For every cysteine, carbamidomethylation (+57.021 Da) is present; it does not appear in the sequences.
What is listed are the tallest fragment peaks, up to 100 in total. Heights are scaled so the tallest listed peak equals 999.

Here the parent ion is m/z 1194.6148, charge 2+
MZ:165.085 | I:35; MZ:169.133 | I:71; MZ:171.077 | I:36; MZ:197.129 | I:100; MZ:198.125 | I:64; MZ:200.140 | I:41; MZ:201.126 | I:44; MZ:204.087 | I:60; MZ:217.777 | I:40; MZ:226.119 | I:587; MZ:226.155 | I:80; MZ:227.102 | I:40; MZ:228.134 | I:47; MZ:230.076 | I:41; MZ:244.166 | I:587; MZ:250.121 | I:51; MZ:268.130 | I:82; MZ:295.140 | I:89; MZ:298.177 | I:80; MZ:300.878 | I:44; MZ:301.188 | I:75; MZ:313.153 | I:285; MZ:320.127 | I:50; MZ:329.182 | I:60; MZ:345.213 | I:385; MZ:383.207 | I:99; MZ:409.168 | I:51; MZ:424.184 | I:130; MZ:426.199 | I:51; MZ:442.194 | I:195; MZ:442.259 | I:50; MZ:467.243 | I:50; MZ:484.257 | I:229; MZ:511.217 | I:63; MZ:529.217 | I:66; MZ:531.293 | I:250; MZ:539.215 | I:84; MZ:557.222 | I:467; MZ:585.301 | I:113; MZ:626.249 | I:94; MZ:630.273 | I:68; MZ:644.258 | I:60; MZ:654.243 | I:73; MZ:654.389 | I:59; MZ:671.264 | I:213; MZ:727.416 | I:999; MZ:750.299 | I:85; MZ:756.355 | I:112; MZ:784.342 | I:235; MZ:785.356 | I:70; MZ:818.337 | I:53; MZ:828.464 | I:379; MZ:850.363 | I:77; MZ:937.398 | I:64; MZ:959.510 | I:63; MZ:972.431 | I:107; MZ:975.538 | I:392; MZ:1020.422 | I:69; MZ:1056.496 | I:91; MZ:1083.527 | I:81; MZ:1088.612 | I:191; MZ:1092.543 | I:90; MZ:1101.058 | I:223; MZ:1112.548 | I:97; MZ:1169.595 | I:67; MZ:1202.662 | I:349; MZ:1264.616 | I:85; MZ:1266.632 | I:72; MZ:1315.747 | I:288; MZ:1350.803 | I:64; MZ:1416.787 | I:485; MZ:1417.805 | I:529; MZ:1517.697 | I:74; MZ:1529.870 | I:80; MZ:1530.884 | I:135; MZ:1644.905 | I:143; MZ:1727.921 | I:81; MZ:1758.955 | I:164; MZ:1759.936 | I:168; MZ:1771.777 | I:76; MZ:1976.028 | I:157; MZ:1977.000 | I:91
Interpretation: TSPQSEDNLTLNIFTPVWTPK (near certain)
Mods: none; Chemical formula: C108H166N26O35; Calculated monoisotopic mass: 2387.2009 Da; Explained intensity: 56%; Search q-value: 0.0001; Neutral mass: 2387.215 Da
Explained peaks: b2-H2O at 171.08, y2-H2O at 226.16, y2 at 244.17, b3-H2O at 268.13, int SPQ-H2O at 295.14, int TPV at 298.18, int SPQ at 313.15, int NLT at 329.18, y3 at 345.21, int PVW at 383.21, int PQSE at 442.19, int TPVW at 484.26, y4 at 531.29, int PQSED at 557.22, b6 at 630.27, int PQSEDN at 671.26, y6 at 727.42, y7 at 828.46, b9 at 972.43, y8 at 975.54, y9 at 1088.61, y10 at 1202.66, y11 at 1315.75, y12 at 1416.79, y13 at 1529.87, y13 M+1 at 1530.88, y15 at 1758.96

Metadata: The protein sample was treated with trypsin for digestion. Fragmented using HCD.